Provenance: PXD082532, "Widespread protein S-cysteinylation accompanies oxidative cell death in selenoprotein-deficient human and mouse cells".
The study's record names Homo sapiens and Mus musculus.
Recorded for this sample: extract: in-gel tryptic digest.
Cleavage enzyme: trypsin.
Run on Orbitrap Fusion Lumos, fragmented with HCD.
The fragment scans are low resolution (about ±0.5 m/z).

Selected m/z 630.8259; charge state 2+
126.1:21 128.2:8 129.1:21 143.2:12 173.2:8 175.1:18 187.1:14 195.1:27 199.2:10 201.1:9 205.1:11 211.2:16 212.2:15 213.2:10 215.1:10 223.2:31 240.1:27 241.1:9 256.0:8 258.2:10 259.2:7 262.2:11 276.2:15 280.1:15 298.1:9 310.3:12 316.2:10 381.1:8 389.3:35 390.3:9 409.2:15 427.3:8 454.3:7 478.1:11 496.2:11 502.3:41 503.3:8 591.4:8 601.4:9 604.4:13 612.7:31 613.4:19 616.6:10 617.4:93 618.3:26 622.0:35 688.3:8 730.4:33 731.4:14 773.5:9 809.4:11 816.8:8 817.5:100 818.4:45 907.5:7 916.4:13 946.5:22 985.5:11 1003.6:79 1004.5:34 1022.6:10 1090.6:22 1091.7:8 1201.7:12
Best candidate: [+42.0106]-QSGESIDIITR (65%)
Peak identities: a(1) = 143.2 | y(1) = 175.1 | b(2)-H2O = 240.1 | b(2) = 258.2 | y(2) = 276.2 | b(3)-NH3 = 298.1 | y(3) = 389.3 | y(3) isotope = 390.3 | y(7) 2+ = 409.2 | y(4) = 502.3 | y(4) isotope = 503.3 | y(5) = 617.4 | y(5) isotope = 618.3 | precursor-H2O 2+ = 622.0 | y(6) = 730.4 | y(6) isotope = 731.4 | y(7) = 817.5 | y(7) isotope = 818.4 | y(8) = 946.5 | b(9) = 985.5 | y(9) = 1003.6 | y(9) isotope = 1004.5 | y(10) = 1090.6 | y(10) isotope = 1091.7